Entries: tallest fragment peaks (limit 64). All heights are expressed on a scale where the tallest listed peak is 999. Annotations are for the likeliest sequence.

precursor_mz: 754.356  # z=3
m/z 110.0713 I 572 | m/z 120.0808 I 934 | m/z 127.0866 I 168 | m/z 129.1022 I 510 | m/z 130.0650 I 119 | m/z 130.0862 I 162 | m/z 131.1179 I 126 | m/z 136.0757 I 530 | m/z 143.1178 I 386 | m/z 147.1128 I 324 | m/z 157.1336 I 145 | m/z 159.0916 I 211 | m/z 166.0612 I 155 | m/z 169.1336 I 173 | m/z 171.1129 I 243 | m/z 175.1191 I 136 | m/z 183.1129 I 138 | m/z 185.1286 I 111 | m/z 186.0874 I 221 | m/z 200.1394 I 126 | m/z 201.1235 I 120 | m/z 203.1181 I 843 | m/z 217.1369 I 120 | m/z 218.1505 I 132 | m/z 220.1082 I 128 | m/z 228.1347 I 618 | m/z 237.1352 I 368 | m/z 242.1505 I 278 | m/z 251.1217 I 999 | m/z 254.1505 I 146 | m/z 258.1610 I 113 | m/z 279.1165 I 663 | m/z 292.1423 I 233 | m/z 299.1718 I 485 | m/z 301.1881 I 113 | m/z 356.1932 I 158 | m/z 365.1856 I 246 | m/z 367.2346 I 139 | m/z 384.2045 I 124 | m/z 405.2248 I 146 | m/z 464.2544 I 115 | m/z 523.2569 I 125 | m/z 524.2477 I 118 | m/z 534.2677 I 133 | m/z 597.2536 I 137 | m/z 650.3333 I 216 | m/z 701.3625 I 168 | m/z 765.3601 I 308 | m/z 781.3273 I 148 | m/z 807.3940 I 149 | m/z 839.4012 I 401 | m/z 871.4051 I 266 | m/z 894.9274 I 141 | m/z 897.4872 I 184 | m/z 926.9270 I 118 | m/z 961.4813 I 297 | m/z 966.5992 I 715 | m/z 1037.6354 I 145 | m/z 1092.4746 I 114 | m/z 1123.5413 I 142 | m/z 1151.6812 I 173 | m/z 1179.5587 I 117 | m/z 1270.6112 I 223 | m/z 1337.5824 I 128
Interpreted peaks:
147.11  y1+ +K
218.15  y2+ +A
365.19  y3+ +M[+15.9949]
464.25  y4+ +V
650.33  y5+ +W
765.36  y6+ +D
961.48  y8+ +PV
1337.58  y11+ +ESC[+57.0215]
871.41  y15++
279.12  b2+ +FM
129.10  y1-H2O+
130.09  y1-NH3+
200.14  y2-H2O+
201.12  y2-NH3+
301.19  y3-CH4SO+
701.36  y6-CH4SO+
897.49  y8-CH4SO+
839.40  y15-CH4SO++
926.93  y16-NH3++
251.12  a2+
292.14  int. PGH
405.22  int. PGHI
534.27  int. PGHIE
110.07  H immonium
120.08  F immonium
159.09  W immonium
Proposed peptide: FMIQPGHIESC[+57.0215]PVDWVM[+15.9949]AK
Estimated confidence: 0.99
Elemental formula: C101H153N25O28S3
Share of listed intensity explained: 48%
Backbone bonds with an ion: 10 of 18

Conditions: Proteins were proteolysed with trypsin. Acquisition: HCD on Orbitrap Exploris 480.